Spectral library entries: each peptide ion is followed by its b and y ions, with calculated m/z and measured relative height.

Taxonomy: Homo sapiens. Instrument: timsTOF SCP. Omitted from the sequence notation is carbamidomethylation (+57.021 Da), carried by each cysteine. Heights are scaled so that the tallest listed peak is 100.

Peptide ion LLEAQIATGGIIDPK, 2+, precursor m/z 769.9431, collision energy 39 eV
227.175 → 56 <b2>
244.166 → 100 <y2>
356.218 → 76 <b3>
359.193 → 76 <y3>
427.255 → 93 <b4>
472.277 → 33 <y4>
555.314 → 66 <b5>
585.361 → 29 <y5>
642.382 → 54 <y6>
668.398 → 63 <b6>
699.404 → 48 <y7>
739.435 → 29 <b7>
800.451 → 23 <y8>
871.488 → 39 <y9>
984.572 → 64 <y10>
1067.609 → 16 <b11>
1112.631 → 29 <y11>
1180.694 → 50 <b12>
1183.668 → 20 <y12>
1312.711 → 36 <y13>

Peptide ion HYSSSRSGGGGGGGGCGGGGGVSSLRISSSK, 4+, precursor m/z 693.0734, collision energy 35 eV
234.145 → 29 <y2>
301.130 → 59 <b2>
408.209 → 40 <y4>
482.775 → 100 <y9²⁺>
532.309 → 50 <y10²⁺>
545.737 → 79 <b12²⁺>
560.820 → 5 <y11²⁺>
574.247 → 56 <b13²⁺>
617.841 → 58 <y13²⁺>
631.269 → 45 <b15²⁺>
646.352 → 56 <y14²⁺>
674.863 → 51 <y15²⁺>
768.306 → 48 <b18²⁺>
903.372 → 20 <b22²⁺>
964.542 → 11 <y9>
1063.611 → 23 <y10>
1177.654 → 42 <y12>

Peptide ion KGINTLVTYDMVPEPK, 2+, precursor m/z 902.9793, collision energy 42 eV
373.208 → 53 <y3>
470.261 → 51 <y4>
627.382 → 100 <b6>
700.370 → 18 <y6>
726.451 → 25 <b7>
1079.508 → 39 <y9>
1335.698 → 12 <b12>

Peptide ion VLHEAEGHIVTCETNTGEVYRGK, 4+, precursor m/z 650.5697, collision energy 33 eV
311.687 → 93 <y5²⁺>
350.219 → 57 <b3>
437.214 → 66 <b8²⁺>
455.243 → 62 <y8²⁺>
479.261 → 58 <b4>
493.756 → 47 <b9²⁺>
512.265 → 6 <y9²⁺>
523.299 → 100 <y4>
562.788 → 35 <y10²⁺>
593.814 → 91 <b11²⁺>
622.367 → 40 <y5>
679.341 → 38 <b6>
736.362 → 14 <b7>
738.351 → 85 <b13²⁺>
751.410 → 58 <y6>
757.849 → 54 <y13²⁺>
808.431 → 28 <y7>
873.421 → 77 <b8>
909.479 → 65 <y8>

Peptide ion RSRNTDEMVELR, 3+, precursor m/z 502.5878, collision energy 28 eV
288.203 → 100 <y2>
308.170 → 35 <b5²⁺>
365.683 → 64 <b6²⁺>
417.246 → 50 <y3>
430.204 → 42 <b7²⁺>
495.725 → 35 <b8²⁺>
516.314 → 55 <y4>
545.259 → 45 <b9²⁺>
609.780 → 51 <b10²⁺>
615.332 → 28 <b5>
647.354 → 42 <y5>
666.322 → 50 <b11²⁺>
675.328 → 43 <y11²⁺>
730.359 → 36 <b6>
776.397 → 27 <y6>
891.424 → 6 <y7>
990.442 → 24 <b8>
992.472 → 22 <y8>
1089.511 → 10 <b9>

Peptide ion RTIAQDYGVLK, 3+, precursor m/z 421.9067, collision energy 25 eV
371.240 → 93 <b3>
416.287 → 75 <y4>
442.277 → 41 <b4>
570.336 → 47 <b5>
579.350 → 100 <y5>
685.363 → 46 <b6>
694.377 → 59 <y6>
822.436 → 26 <y7>

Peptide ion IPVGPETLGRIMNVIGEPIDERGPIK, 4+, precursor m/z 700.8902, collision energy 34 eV
285.690 → 83 <y5²⁺>
310.213 → 51 <b3>
350.211 → 34 <y6²⁺>
357.250 → 37 <y3>
367.234 → 31 <b4>
407.725 → 4 <y7²⁺>
512.793 → 100 <y9²⁺>
567.338 → 41 <b11²⁺>
577.314 → 47 <y10²⁺>
593.329 → 22 <b6>
662.367 → 26 <y12²⁺>
689.879 → 50 <b13²⁺>
699.415 → 24 <y6>
739.413 → 41 <b14²⁺>
768.923 → 31 <y14²⁺>
795.955 → 40 <b15²⁺>
814.442 → 25 <y7>
824.466 → 15 <b16²⁺>
864.483 → 62 <b9>
888.987 → 42 <b17²⁺>
927.526 → 32 <y8>
937.514 → 7 <b18²⁺>
1024.579 → 17 <y9>
1153.621 → 26 <y10>
1217.660 → 26 <y22²⁺>

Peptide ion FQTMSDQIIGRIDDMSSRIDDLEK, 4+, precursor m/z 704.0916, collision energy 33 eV
276.134 → 72 <b2>
377.182 → 49 <b3>
389.239 → 100 <y3>
597.295 → 59 <y10²⁺>
810.888 → 58 <b14²⁺>
931.967 → 59 <y16²⁺>
1052.539 → 48 <y18²⁺>
1110.052 → 53 <y19²⁺>

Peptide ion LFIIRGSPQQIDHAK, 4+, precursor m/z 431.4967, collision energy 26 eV
261.160 → 79 <b2>
355.209 → 61 <y3>
374.244 → 17 <b3>
394.245 → 47 <b7²⁺>
470.236 → 89 <y4>
583.320 → 69 <y5>
618.826 → 100 <y11²⁺>
675.368 → 61 <y12²⁺>
711.378 → 41 <y6>
731.910 → 15 <y13²⁺>
787.482 → 27 <b7>

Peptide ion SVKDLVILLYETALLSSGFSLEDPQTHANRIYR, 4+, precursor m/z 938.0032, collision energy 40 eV
430.230 → 34 <b4>
434.779 → 64 <b8²⁺>
451.266 → 18 <y3>
491.321 → 74 <b9²⁺>
543.314 → 31 <b5>
572.852 → 64 <b10²⁺>
628.336 → 100 <y10²⁺>
642.382 → 47 <b6>
687.898 → 51 <b12²⁺>
721.410 → 77 <y5>
723.416 → 52 <b13²⁺>
755.466 → 57 <b7>
779.958 → 47 <b14²⁺>
806.913 → 59 <y13²⁺>
836.500 → 59 <b15²⁺>
850.429 → 34 <y14²⁺>
868.550 → 93 <b8>
880.016 → 45 <b16²⁺>
923.963 → 74 <y15²⁺>
952.474 → 57 <y16²⁺>
981.634 → 33 <b9>
995.990 → 73 <y17²⁺>
1025.577 → 26 <b19²⁺>
1039.506 → 100 <y18²⁺>
1096.048 → 85 <y19²⁺>
1144.698 → 27 <b10>
1152.590 → 37 <y20²⁺>
1374.788 → 35 <b12>

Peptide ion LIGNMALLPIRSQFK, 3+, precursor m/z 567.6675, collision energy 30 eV
284.197 → 70 <b3>
294.181 → 49 <y2>
438.259 → 78 <y7²⁺>
494.801 → 53 <y8²⁺>
509.272 → 55 <y4>
529.280 → 45 <b5>
551.343 → 72 <y9²⁺>
586.861 → 67 <y10²⁺>
600.317 → 39 <b6>
652.381 → 59 <y11²⁺>
665.373 → 45 <y5>
709.403 → 100 <y12²⁺>
737.914 → 99 <y13²⁺>
778.457 → 43 <y6>
794.456 → 41 <y14²⁺>
875.510 → 73 <y7>
988.594 → 45 <y8>
1101.678 → 54 <y9>
1172.715 → 34 <y10>

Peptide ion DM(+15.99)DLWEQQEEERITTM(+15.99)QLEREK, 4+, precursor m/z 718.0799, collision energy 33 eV
263.070 → 46 <b2>
378.097 → 100 <b3>
491.181 → 55 <b4>
674.383 → 38 <y5>
677.260 → 82 <b5>
710.882 → 87 <y11²⁺>
775.404 → 56 <y12²⁺>
806.303 → 32 <b6>
904.446 → 66 <y14²⁺>
968.476 → 36 <y15²⁺>
1032.505 → 44 <y16²⁺>

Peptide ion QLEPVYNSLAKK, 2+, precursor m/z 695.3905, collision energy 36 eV
242.150 → 100 <b2>
275.208 → 68 <y2>
346.245 → 76 <y3>
371.193 → 86 <b3>
459.329 → 19 <y4>
546.361 → 97 <y5>
660.404 → 73 <y6>
823.467 → 60 <y7>
1019.588 → 77 <y9>
1148.631 → 50 <y10>